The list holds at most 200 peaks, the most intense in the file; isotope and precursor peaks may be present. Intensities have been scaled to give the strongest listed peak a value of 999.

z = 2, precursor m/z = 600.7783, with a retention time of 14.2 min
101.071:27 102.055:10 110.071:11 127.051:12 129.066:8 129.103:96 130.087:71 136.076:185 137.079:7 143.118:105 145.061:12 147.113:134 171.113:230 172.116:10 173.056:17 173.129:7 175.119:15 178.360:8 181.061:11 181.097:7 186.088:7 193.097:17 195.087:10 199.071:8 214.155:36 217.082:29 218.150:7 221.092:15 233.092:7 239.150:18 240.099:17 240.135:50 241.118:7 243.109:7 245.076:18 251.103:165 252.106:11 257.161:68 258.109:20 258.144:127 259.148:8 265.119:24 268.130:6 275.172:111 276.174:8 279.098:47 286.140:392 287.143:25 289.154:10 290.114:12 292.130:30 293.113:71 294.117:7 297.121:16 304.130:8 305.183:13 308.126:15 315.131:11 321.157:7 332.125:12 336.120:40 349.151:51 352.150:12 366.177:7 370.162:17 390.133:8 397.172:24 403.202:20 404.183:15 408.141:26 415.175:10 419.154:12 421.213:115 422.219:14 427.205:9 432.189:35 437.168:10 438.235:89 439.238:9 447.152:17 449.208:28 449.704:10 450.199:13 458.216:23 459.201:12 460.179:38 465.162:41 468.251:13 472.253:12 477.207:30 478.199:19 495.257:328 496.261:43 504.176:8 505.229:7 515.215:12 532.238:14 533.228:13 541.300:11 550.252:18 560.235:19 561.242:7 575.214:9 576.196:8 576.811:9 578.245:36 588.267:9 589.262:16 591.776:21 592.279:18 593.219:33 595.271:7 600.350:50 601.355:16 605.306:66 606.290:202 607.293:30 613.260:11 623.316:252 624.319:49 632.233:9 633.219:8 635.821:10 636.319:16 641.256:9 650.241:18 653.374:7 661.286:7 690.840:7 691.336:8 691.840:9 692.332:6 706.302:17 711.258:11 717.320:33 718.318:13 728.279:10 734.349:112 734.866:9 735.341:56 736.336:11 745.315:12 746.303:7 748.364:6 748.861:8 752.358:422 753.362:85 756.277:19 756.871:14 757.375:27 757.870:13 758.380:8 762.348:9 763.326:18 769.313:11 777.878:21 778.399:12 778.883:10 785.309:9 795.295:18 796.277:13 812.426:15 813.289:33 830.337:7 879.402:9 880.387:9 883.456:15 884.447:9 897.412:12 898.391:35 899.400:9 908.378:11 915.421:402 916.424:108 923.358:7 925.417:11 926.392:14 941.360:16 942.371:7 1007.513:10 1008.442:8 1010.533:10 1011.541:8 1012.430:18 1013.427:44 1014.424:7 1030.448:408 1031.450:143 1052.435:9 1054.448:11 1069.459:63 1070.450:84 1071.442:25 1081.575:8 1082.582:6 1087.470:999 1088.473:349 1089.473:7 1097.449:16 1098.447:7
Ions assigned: 147.113 y1 +K, 275.172 y2 +Q, 438.235 y3 +Y, 495.257 y4 +G, 623.316 y5 +Q, 752.358 y6 +E, 915.421 y7 +Y, 458.216 y7^2, 1030.448 y8 +D, 1087.470 y9 +G, 171.113 b2 +LG, 286.140 b3 +D, 449.208 b4 +Y, 578.245 b5 +E, 706.302 b6 +Q, 763.326 b7 +G, 926.392 b8 +Y, 1054.448 b9 +Q, 129.103 y1-H2O, 130.087 y1-NH3, 257.161 y2-H2O, 421.213 y3-NH3, 606.290 y5-NH3, 734.349 y6-H2O, 897.412 y7-H2O, 898.391 y7-NH3, 449.704 y7-NH3^2, 1012.430 y8-H2O, 1013.427 y8-NH3, 1069.459 y9-H2O, 1070.450 y9-NH3, 268.130 b3-H2O, 560.235 b5-H2O, 745.315 b7-H2O, 746.303 b7-NH3, 908.378 b8-H2O, 143.118 a2, 258.144 a3, 550.252 a5, 591.776 p-H2O^2, 145.061 internal-GD-CO, 173.056 internal-GD, 186.088 internal-QG, 193.097 internal-GY-CO, 221.092 internal-GY, 240.099 internal-EQ-H2O, 251.103 internal-DY-CO, 258.109 internal-EQ, 265.119 internal-YE-CO, 279.098 internal-DY, 292.130 internal-YQ, 293.113 internal-YE, 297.121 internal-EQG-H2O, 315.131 internal-EQG, 336.120 internal-GDY, 349.151 internal-QGY, 390.133 internal-DYE-H2O, 408.141 internal-DYE, 465.162 internal-GDYE, 477.207 internal-QGYQ, 101.071 immonium Q, 102.055 immonium E, 136.076 immonium Y, 137.079 immonium Y+i, 172.116 b2+i, 252.106 internal-DY-CO+i, 259.148 a3+i, 276.174 y2+i, 287.143 b3+i, 294.117 internal-YE+i, 422.219 y3-NH3+i, 439.238 y3+i, 496.261 y4+i, 561.242 b5-H2O+i, 592.279 p-H2O^2+i, 607.293 y5-NH3+i, 624.319 y5+i, 753.362 y6+i, 899.400 y7-NH3+i, 916.424 y7+i, 1014.424 y8-NH3+i, 1031.450 y8+i, 1088.473 y9+i, 1089.473 y9+2i
Call: LGDYEQGYQK
Confidence: very strong, 99%
Formula: C53H77N13O19
Calculated mass: 1199.5459 Da
Precursor mass error: -3.2 ppm
Backbone bonds with an ion: 9 of 9
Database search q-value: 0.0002
Protein match: Lipoprotein (VC_0688, Q9KU41)
Position in protein: 57-66
Order not shown by the fragments: none

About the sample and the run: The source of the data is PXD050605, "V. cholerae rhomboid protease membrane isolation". Sample from Vibrio cholerae O1 biovar El Tor str. N16961. Digest: trypsin. Spectra were acquired on Orbitrap Fusion Lumos.